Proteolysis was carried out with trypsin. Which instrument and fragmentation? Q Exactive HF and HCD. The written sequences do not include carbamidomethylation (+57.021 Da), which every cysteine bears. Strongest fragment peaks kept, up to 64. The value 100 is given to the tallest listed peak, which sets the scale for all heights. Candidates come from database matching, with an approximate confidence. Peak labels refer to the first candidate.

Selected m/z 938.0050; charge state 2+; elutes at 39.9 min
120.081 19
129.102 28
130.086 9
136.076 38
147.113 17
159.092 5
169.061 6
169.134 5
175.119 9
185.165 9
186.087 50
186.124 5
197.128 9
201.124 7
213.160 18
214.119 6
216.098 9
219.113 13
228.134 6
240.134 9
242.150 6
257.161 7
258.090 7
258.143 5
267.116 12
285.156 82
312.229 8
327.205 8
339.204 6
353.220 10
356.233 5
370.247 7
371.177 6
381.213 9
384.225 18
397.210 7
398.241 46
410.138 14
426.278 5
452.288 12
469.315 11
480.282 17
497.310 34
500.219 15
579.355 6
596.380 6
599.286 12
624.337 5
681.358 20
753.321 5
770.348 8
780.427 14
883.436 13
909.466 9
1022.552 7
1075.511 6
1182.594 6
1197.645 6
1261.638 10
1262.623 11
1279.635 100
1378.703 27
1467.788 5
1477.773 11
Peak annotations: 1279.635 (y11), 285.156 (b3), 186.087 (b2), 398.241 (b4), 136.076 (imm(Y)), 497.310 (b5), 129.102 (y1-18), 1378.703 (y12), 681.358 (y6), 384.225 (int. VGNI), 213.160 (int. VL), 147.113 (y1), 480.282 (b5-17), 500.219 (int. PCLE), 780.427 (y7), 599.286 (int. PCLEV), 469.315 (a5), 1262.623 (y11-17), 1477.773 (y13), 1261.638 (y11-18), 197.128 (int. VP), 381.213 (b4-17), 130.086 (y1-17), 185.165 (int. VL-28), 909.466 (y8), 312.229 (int. VLV), 327.205 (int. NVL), 257.161 (a3), 370.247 (a4), 397.210 (y3), 1022.552 (y9), 201.124 (int. IS), 258.090 (int. PC), 169.061 (b2-17), 579.355 (b6-17), 228.134 (int. NI), 214.119 (int. NV), 1182.594 (y10), 596.380 (b6), 371.177 (int. PCL), 186.124 (int. NV-28), 169.134 (int. VP-28), 624.337 (y5)
Ranked matches:
1) ANVLVVPCLEVGNISYK [99%]
Mods: only the fixed ones | Formula: C84H139N21O25S | Monoisotopic mass: 1873.9972 Da | Precursor error: -0.9 ppm | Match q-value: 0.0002 | Neutral mass: 1873.995 Da